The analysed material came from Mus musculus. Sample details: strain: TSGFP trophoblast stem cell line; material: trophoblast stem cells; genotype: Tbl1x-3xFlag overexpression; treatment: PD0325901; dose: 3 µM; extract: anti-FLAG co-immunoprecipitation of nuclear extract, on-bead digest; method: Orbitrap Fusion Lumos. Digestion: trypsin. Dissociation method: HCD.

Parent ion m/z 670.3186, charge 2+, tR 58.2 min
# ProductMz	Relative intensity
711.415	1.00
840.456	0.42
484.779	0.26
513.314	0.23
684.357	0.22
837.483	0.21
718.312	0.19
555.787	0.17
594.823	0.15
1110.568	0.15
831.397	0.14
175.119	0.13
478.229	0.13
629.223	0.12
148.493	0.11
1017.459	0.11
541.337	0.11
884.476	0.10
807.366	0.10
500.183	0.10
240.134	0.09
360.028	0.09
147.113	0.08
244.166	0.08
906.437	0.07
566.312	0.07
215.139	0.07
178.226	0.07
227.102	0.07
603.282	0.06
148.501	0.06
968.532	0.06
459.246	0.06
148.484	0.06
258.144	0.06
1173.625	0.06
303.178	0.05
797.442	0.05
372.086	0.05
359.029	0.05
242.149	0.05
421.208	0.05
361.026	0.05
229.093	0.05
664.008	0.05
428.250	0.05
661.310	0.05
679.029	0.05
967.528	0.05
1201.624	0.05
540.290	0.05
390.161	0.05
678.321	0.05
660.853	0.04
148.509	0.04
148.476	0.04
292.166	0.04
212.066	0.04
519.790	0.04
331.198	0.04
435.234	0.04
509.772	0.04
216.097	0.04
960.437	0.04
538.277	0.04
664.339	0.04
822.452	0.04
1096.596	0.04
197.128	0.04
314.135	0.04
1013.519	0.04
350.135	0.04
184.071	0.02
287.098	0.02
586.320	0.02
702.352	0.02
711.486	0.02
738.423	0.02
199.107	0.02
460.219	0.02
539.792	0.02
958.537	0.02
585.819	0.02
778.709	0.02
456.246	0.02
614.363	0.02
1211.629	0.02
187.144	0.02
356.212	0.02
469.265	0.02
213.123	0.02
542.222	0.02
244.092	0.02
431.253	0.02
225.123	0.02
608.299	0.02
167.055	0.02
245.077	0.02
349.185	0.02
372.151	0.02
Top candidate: C[+47.9847]GYKEPTPIQR (fairly confident, 90%)
Intensity explained: 40%; Bond coverage: 9 of 10; Protein match: Probable ATP-dependent RNA helicase DDX23 (Ddx23, D3Z0M9); Position in protein: 408-418; Species: Mus musculus; Observed mass: 1338.623 Da; Order not fixed by the main ion series: P8-I9
Ion assignments:
711.415	y6
840.456	y7
484.779	y8(2+)
513.314	y4
594.823	y10(2+)
175.119	y1
478.229	int(GYKE)
629.223	b5
500.183	b4
566.312	y9(2+)
303.178	y2
372.086	b3
421.208	int(YKE)
661.310	prec-H2O(2+)
822.452	y7-H2O
586.320	y10-H2O(2+) isotope
585.819	y10-H2O(2+)
456.246	int(KEPT)
614.363	y5
356.212	y6(2+)
349.185	int(GYK)